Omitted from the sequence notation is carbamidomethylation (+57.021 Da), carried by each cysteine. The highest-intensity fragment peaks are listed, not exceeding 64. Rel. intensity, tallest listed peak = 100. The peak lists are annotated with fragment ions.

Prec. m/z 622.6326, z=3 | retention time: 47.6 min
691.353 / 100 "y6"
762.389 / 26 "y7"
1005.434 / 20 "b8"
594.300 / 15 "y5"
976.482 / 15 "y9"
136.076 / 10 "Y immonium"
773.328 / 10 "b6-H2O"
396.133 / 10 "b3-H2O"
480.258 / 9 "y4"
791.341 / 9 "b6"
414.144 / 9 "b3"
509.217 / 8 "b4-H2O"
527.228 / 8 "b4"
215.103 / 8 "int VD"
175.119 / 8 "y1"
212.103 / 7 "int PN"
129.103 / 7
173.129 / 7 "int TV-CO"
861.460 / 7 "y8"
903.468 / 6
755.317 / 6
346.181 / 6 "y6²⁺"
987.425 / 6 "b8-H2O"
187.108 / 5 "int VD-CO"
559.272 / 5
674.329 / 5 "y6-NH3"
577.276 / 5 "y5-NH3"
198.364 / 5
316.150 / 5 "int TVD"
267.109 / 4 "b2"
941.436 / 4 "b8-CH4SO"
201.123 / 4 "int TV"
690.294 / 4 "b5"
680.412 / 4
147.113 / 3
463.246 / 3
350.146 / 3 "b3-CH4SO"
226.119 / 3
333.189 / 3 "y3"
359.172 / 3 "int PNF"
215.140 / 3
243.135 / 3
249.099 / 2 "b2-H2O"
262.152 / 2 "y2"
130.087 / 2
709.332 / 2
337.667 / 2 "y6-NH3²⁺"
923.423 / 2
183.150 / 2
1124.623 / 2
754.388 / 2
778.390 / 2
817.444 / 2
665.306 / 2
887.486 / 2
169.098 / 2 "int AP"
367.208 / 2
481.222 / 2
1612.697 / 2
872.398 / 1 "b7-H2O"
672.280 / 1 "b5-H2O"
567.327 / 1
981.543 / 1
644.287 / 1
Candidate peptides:
* EHM[+15.9949]IYTVDVAPNFASR, almost certain, 99%
Mass error: -1.0 ppm | Organism: Schistosoma mansoni | Neutral mass: 1864.876 Da

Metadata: The sample is from Schistosoma mansoni. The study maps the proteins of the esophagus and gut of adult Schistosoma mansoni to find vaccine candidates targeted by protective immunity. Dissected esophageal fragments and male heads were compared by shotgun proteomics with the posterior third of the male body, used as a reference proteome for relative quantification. Sample conditions: material: esophageal fragment; time: adult, 45 days after mouse infection. Cleaved with trypsin.